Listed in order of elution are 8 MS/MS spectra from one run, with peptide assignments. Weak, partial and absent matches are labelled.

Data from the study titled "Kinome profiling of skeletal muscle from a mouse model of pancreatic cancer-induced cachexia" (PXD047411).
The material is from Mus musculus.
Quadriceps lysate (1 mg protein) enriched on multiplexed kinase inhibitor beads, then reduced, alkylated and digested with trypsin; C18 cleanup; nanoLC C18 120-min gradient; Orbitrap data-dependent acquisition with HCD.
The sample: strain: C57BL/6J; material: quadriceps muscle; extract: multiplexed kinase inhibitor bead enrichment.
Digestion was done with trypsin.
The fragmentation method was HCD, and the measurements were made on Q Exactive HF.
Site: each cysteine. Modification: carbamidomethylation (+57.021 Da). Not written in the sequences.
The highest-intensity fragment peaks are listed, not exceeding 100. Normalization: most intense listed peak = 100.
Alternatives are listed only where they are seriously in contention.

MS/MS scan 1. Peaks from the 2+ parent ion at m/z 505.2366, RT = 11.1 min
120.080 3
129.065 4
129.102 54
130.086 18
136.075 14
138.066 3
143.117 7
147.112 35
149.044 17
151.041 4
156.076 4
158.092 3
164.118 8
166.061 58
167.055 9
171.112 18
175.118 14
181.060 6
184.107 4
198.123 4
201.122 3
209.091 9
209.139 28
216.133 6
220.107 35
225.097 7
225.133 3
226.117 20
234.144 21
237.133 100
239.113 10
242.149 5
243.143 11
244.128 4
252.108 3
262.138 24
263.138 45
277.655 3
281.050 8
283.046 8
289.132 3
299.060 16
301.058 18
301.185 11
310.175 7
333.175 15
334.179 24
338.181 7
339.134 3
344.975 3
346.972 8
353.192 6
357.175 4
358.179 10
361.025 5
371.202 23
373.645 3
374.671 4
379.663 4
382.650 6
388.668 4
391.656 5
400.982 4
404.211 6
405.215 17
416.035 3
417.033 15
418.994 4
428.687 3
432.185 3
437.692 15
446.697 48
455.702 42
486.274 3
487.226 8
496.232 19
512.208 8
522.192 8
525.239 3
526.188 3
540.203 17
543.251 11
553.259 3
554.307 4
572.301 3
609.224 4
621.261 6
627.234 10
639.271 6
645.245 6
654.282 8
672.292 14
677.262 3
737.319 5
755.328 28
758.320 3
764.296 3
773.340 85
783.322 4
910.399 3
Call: VHTEGDHSK (very high)
Annotation: 237.133 b2 | 773.340 y7 | 129.102 y1-H2O | 446.697 y8-H2O^2+ | 455.702 y8^2+ | 147.112 y1 | 755.328 y7-H2O | 209.139 a2 | 371.202 y3 | 234.144 y2 | 496.232 precursor-H2O^2+ | 130.086 y1-NH3 | 672.292 y6 | 543.251 y5 | 239.113 int HT | 654.282 y6-H2O | 338.181 b3 | 225.097 int HS | 639.271 b6 | 353.192 y3-H2O | 621.261 b6-H2O | 216.133 y2-H2O | 388.668 b7^2+ | 379.663 b7-H2O^2+ | 525.239 y5-H2O | 432.185 b8^2+ | 758.320 b7-H2O | 910.399 y8

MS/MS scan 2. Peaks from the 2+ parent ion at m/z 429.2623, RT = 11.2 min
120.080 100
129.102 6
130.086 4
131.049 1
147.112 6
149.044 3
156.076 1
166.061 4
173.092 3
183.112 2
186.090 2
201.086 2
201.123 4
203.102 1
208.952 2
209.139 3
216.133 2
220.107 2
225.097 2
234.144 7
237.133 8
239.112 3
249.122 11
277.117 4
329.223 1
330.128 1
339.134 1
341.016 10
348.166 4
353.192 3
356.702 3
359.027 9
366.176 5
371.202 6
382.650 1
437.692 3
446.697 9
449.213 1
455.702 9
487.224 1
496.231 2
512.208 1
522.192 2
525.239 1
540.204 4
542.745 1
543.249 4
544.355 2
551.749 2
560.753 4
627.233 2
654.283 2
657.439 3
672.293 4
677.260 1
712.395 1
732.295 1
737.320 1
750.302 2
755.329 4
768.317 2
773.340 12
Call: no confident match

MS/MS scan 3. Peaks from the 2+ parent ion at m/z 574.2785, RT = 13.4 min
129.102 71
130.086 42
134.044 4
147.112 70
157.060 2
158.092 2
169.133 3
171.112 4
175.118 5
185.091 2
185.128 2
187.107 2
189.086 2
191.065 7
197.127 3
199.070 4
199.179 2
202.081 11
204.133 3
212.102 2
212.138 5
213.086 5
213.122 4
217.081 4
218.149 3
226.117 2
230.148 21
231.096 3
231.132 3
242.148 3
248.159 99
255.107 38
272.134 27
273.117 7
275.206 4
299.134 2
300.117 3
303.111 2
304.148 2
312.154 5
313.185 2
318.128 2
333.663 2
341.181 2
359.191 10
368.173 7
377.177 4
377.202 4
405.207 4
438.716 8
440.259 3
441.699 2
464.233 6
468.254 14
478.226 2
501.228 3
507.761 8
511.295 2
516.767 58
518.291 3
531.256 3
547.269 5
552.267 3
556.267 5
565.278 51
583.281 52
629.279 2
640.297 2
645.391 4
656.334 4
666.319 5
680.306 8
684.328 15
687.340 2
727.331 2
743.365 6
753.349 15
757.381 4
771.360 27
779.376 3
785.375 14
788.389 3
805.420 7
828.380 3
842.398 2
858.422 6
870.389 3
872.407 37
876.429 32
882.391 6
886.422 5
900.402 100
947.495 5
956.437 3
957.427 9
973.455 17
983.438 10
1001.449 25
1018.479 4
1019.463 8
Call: DRPVDTSETK (very high)
Annotation: 900.402 b8 | 248.159 y2 | 129.102 y1-H2O | 147.112 y1 | 516.767 y9^2+ | 583.281 b5 | 565.278 y5 | 130.086 y1-NH3 | 255.107 b2-NH3 | 872.407 a8 | 876.429 y8 | 272.134 b2 | 771.360 b7 | 1001.449 b9 | 230.148 y2-H2O | 973.455 a9 | 684.328 b6 | 753.349 b7-H2O | 468.254 b4 | 359.191 y3-H2O | 983.438 b9-H2O | 438.716 y8^2+ | 507.761 y9-H2O^2+ | 680.306 y6 | 882.391 b8-H2O | 743.365 a7 | 858.422 y8-H2O | 464.233 y4 | 213.086 int ET-H2O | 312.154 int PVD | 547.269 y5-H2O | 666.319 b6-H2O | 199.070 int DT-H2O | 656.334 a6 | 377.177 b7-H2O^2+ | 217.081 int DT | 377.202 y3 | 169.133 int PV-CO | 231.132 y2-NH3 | 231.096 int ET | 501.228 b9^2+ | 779.376 y7 | 197.127 int PV | 440.259 a4 | 300.117 int TSE-H2O | 629.279 int PVDTSE | 318.128 int TSE | 441.699 b8-H2O^2+ | 189.086 int TS | 333.663 b6-H2O^2+

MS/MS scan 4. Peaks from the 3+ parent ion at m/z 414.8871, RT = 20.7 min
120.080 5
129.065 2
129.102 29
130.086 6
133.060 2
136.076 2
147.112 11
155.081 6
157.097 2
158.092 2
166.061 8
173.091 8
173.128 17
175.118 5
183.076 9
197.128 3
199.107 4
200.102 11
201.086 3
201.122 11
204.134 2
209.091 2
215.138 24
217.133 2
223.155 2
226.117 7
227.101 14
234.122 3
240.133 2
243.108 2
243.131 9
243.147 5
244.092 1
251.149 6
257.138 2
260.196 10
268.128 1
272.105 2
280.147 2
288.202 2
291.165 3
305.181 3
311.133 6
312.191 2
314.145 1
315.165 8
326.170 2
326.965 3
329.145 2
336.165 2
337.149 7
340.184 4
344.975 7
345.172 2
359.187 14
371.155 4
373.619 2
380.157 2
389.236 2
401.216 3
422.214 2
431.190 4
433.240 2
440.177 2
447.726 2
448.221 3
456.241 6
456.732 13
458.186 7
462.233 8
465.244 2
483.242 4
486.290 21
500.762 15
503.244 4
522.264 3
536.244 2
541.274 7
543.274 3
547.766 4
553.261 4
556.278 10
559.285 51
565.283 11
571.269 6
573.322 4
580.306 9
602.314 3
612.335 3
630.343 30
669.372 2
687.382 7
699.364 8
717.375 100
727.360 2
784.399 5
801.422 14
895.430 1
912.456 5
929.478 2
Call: IEAQNKPFD[-18.0106]AK (high)
Annotation: 559.285 y5 | 129.102 y1-H2O | 215.138 a2 | 500.762 y9^2+ | 801.422 y7 | 456.732 y8-NH3^2+ | 147.112 y1 | 201.122 y2-NH3 | 565.283 y10^2+ | 243.131 b2 | 462.233 y4 | 315.165 y3 | 687.382 y6 | 541.274 y5-H2O | 311.133 int EAQ-H2O | 130.086 y1-NH3 | 120.080 immonium F | 912.456 y8-NH3 | 784.399 y7-NH3 | 401.216 y7^2+ | 280.147 y5^2+ | 329.145 int EAQ | 929.478 y8 | 669.372 y6-H2O | 465.244 y8^2+ | 314.145 int AQN

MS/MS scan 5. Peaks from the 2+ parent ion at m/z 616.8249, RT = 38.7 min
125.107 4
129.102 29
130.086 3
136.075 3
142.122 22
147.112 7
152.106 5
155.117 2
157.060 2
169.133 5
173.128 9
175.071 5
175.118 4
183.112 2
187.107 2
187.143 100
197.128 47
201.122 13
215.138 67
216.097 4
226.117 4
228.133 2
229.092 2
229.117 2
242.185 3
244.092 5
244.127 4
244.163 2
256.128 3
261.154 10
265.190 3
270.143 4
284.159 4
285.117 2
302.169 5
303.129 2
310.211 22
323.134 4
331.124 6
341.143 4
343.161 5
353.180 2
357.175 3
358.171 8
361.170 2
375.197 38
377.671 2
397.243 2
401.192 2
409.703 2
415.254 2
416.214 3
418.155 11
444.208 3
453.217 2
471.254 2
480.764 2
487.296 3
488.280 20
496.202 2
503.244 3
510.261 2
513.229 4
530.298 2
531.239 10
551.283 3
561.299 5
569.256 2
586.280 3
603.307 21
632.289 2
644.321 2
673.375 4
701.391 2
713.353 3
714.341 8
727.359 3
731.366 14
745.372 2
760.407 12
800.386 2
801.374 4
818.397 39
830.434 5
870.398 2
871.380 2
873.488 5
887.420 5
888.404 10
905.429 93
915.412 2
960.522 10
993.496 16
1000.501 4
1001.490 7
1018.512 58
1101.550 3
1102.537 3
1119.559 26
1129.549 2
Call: ITLSSQDINNK (very high)
Annotation: 187.143 a2 | 905.429 y8 | 215.138 b2 | 1018.512 y9 | 197.128 b2-H2O | 818.397 y7 | 375.197 y3 | 129.102 y1-H2O | 1119.559 y10 | 310.211 b3-H2O | 603.307 y5 | 488.280 y4 | 731.366 y6 | 201.122 int LS | 418.155 int SSQD | 261.154 y2 | 888.404 y8-NH3 | 173.128 int LS-CO | 358.171 y3-NH3 | 714.341 y6-NH3 | 1001.490 y9-NH3 | 147.112 y1 | 331.124 int SQD | 343.161 int DIN | 302.169 int TLS | 887.420 y8-H2O | 244.092 int QD | 175.071 int SS | 1000.501 y9-H2O | 801.374 y7-NH3 | 216.097 int SQ | 284.159 int TLS-H2O | 244.127 y2-NH3 | 727.359 b7-H2O | 1102.537 y10-NH3 | 357.175 int QDI | 130.086 y1-NH3 | 713.353 y6-H2O | 1101.550 y10-H2O | 444.208 y8-H2O^2+ | 416.214 int LSSQ | 551.283 y10-H2O^2+ | 586.280 y5-NH3 | 229.117 int DI | 800.386 y7-H2O | 229.092 int NN | 415.254 b4 | 471.254 y4-NH3 | 745.372 b7 | 397.243 b4-H2O | 228.133 int IN | 303.129 int SSQ | 409.703 y7^2+ | 157.060 int SS-H2O | 285.117 int SSQ-H2O | 183.112 int LS-H2O | 401.192 y7-NH3^2+ | 453.217 y8^2+

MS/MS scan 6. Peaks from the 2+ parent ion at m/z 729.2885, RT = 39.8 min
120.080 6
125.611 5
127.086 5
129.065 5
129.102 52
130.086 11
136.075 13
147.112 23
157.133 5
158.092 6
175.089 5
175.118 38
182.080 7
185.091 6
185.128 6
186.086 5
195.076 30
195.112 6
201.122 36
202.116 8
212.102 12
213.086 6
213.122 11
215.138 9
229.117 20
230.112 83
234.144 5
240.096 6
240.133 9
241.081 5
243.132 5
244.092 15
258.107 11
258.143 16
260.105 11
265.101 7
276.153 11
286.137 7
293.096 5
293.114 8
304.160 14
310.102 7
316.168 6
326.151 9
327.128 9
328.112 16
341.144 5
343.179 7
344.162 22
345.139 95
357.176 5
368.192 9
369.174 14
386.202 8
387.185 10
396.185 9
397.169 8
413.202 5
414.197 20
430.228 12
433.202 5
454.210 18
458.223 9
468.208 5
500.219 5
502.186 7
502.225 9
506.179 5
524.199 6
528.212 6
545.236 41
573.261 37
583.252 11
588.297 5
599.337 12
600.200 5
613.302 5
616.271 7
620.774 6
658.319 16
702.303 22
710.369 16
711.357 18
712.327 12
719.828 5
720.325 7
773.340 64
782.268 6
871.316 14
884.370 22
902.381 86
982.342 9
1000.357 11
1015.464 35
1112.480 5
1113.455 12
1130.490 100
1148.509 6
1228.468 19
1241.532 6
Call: TQDIEAEAS[+79.9663]EER (very high)
Annotation: 1130.490 y10-H3PO4 | 345.139 b3 | 902.381 y8-H3PO4 | 230.112 b2 | 773.340 y7-H3PO4 | 175.118 y1 | 573.261 y5-H3PO4 | 201.122 int DI-CO | 1015.464 y9-H3PO4 | 702.303 y6-H3PO4 | 229.117 int DI | 1228.468 y10 | 328.112 b3-NH3 | 244.092 int QD | 871.316 y7 | 304.160 y2 | 212.102 b2-H2O | 430.228 a4 | 1000.357 y8 | 327.128 b3-H2O | 982.342 y8-H2O | 502.225 y4-H3PO4 | 458.223 b4 | 215.138 int IE-CO | 202.116 a2 | 782.268 y6-H2O | 213.086 b2-NH3 | 158.092 y1-NH3 | 433.202 y3 | 243.132 int IE | 357.176 int QDI | 600.200 y4

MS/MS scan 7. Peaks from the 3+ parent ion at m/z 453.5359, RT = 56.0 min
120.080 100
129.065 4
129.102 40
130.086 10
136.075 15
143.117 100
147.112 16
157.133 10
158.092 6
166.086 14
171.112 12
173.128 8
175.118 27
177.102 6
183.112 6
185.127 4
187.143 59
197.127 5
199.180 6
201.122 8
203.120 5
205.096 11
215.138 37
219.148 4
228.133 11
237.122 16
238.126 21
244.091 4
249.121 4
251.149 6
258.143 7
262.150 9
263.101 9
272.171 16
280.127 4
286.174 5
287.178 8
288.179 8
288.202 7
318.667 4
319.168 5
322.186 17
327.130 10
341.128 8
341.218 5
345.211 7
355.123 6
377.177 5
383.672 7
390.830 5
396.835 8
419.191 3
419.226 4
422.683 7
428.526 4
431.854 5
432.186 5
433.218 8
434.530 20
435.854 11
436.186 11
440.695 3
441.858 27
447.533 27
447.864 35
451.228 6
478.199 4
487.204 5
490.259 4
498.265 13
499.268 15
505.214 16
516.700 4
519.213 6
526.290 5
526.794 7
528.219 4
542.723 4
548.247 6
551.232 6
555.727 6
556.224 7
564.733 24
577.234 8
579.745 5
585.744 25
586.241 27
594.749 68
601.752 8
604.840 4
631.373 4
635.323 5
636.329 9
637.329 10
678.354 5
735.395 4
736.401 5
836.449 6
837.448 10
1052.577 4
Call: GLSQEQLNEFR with a calcium ion in place of two protons (+37.947 Da); the site is not settled (high)
Annotation: 143.117 a2 | 120.080 immonium F | 594.749 y9^2+ | 447.864 precursor-NH3^3+ | 175.118 y1 | 586.241 y9-NH3^2+ | 447.533 precursor-H2O^3+ | 585.744 y9-H2O^2+ | 434.530 y10^3+ | 322.186 y2 | 171.112 b2 | 433.218 y3-H2O | 396.835 y9^3+ | 258.143 b3 | 158.092 y1-NH3 | 548.247 y4-NH3 | 551.232 y8^2+ | 451.228 y3 | 487.204 y7^2+ | 678.354 y5 | 478.199 y7-H2O^2+ | 542.723 y8-NH3^2+

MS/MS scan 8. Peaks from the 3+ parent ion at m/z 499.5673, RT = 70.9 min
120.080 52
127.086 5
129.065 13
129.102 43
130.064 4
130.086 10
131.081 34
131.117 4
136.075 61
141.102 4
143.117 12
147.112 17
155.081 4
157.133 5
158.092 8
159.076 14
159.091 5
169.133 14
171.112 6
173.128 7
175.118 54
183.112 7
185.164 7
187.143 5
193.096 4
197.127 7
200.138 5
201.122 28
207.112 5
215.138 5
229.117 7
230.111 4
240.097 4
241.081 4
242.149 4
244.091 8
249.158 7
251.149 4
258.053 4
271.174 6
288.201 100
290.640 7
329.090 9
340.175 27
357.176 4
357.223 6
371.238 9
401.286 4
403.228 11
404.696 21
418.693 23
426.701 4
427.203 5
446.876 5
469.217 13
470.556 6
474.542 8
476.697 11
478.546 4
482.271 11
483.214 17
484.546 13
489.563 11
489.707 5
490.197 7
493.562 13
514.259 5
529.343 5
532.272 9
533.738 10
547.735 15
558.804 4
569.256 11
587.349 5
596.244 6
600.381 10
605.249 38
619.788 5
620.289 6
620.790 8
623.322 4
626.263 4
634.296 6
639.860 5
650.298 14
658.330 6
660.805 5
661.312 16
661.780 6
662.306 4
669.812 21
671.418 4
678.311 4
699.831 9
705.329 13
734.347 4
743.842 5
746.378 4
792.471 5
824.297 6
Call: SAANLIVEEEDLR plus a calcium ion in place of two protons (+37.947 Da), site not determined (high)
Annotation: 288.201 y2 | 175.118 y1 | 131.081 a2 | 669.812 y11^2+ | 661.312 y5 | 159.076 b2 | 705.329 y12^2+ | 493.562 precursor-H2O^3+ | 403.228 y3 | 532.272 y4 | 158.092 y1-NH3 | 470.556 y12^3+ | 271.174 y2-NH3 | 634.296 y10^2+ | 660.805 y11-H2O^2+ | 514.259 y4-H2O | 446.876 y11^3+ | 230.111 b3